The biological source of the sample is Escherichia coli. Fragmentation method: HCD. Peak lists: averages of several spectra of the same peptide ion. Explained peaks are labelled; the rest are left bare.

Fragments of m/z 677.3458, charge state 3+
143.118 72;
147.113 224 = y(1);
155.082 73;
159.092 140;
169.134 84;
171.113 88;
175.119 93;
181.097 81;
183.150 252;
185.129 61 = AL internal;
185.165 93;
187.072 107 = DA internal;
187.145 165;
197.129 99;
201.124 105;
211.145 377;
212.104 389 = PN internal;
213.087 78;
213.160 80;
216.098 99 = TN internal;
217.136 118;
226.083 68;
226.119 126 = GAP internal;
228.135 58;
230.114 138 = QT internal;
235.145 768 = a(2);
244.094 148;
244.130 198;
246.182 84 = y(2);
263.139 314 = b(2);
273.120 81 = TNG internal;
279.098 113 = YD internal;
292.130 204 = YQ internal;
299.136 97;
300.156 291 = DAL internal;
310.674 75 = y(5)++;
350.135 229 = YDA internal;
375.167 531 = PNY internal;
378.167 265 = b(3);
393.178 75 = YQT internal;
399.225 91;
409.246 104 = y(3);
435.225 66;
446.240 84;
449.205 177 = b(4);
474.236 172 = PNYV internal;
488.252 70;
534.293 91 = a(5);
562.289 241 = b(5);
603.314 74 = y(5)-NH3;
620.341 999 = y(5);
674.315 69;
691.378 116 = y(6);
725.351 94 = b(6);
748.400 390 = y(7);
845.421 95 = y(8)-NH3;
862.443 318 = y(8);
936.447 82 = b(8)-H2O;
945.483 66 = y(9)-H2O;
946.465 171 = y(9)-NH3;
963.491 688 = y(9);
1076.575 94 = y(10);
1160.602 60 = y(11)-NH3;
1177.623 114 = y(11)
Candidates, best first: {"VYDALYQTITNGAPNYVK": "very strong, 99%"}
Mods: none
Formula: C93H140N22O29
Calculated mass: 2029.0157 Da
Matched intensity: 74%
Stretches of unproven order: V1-Y2, P14-N15